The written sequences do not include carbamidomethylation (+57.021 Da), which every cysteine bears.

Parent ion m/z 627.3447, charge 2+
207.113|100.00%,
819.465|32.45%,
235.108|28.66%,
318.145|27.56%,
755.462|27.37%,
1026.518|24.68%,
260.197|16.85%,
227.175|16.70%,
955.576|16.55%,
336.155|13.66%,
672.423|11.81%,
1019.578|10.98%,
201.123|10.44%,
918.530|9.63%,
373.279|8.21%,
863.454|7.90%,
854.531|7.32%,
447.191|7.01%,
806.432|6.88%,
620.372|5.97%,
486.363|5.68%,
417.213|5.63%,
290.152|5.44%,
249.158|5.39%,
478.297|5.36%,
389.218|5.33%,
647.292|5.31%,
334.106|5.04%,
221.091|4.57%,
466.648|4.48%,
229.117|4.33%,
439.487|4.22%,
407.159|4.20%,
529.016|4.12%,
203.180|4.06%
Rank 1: SFTVM[Oxidation]ADIILK (prob. 0.65); alternatively SFTVM[Oxidation]ADLILK (prob. 0.30)
The I/L forms fit the peaks equally well.
Measured neutral mass: 1252.675 Da
Assigned peaks (best match):
  260.197 y2
  373.279 y3
  486.363 y4
  672.423 y6
  819.465 y7
  918.530 y8
  1019.578 y9
  235.108 b2
  336.155 b3
  755.462 y7-CH4SO
  854.531 y8-CH4SO
  955.576 y9-CH4SO
  318.145 b3-H2O
  417.213 b4-H2O
  207.113 a2
  201.123 int. TV
  227.175 int. II
  229.117 int. DI
  334.106 int. M[Oxidation]AD
  447.191 int. M[Oxidation]ADI

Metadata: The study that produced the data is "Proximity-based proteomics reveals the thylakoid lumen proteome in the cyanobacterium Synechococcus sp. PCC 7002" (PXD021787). Organisms in this study: Synechococcus sp. and Picosynechococcus sp. PCC 7002. Recorded for this sample: strain: PCC 7002; material: cells; medium: A+ medium, 37 °C, continuous light; treatment: biotin-phenol 2.5 mM 30 min then H2O2 10 mM 1 min (APEX2 labelling); extract: streptavidin enrichment of biotinylated proteins, on-bead trypsin digest. Proteolysis was carried out with trypsin. The experiment used Q Exactive HF-X as its mass spectrometer. Multiply charged fragments may be listed at their singly charged m/z, since the data were charge-deconvoluted.